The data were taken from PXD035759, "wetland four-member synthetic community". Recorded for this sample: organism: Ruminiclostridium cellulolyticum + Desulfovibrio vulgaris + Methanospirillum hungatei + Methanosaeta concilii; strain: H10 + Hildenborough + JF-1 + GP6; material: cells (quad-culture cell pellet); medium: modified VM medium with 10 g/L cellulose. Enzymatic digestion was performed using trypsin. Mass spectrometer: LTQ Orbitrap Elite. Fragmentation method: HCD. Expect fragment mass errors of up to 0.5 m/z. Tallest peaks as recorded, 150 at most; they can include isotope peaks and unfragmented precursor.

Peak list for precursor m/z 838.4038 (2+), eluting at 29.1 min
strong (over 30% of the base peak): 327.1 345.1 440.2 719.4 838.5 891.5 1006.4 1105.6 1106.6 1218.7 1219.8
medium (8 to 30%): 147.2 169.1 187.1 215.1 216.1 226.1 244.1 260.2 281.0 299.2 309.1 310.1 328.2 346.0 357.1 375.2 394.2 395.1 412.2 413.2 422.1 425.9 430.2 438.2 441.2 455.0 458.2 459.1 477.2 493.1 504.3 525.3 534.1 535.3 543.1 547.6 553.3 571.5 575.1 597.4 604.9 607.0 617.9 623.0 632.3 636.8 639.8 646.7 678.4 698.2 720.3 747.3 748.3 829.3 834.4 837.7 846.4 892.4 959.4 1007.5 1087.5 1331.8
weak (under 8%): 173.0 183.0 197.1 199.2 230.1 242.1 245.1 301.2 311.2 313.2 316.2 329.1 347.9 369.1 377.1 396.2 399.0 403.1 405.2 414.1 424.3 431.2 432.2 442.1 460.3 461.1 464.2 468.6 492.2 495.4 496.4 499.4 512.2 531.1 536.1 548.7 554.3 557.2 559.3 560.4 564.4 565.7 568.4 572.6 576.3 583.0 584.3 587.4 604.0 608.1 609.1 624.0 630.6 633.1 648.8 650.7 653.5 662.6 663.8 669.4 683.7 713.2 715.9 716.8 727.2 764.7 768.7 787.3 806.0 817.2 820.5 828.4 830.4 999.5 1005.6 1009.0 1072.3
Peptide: ENTIIVDGN(deam)GSAEDIK [confident]
PTMs: deamidation on N9
Formula: C69H114N18O30
Calculated mass: 1674.7948 Da
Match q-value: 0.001
Source protein: Chaperonin GroEL (groEL, B8I5W0)
Location: 326-341
Species: Ruminiclostridium cellulolyticum
Observed mass: 1674.793 Da
Residues whose order the peaks leave open: E1-N2, G10-A12
Annotation: y1+ (147.2), y2+ (260.2), y3+ (375.2), y4+ (504.3), y7+ (719.4), y8+ (834.4), y9+ (891.5), y10+ (1006.4), y11+ (1105.6), y12+ (1218.7), y13+ (1331.8), b2+ (244.1), b3+ (345.1), b4+ (458.2), b5+ (571.5), y11-H2O+ (1087.5), b2-H2O+ (226.1), b3-H2O+ (327.1), b4-H2O+ (440.2), b5-H2O+ (553.3), a2+ (216.1), a4+ (430.2), precursor-H2O++ (829.3), b4+ 13C (459.1), y7+ 13C (720.3), y9+ 13C (892.4), y10+ 13C (1007.5), y11+ 13C (1106.6), y12+ 13C (1219.8)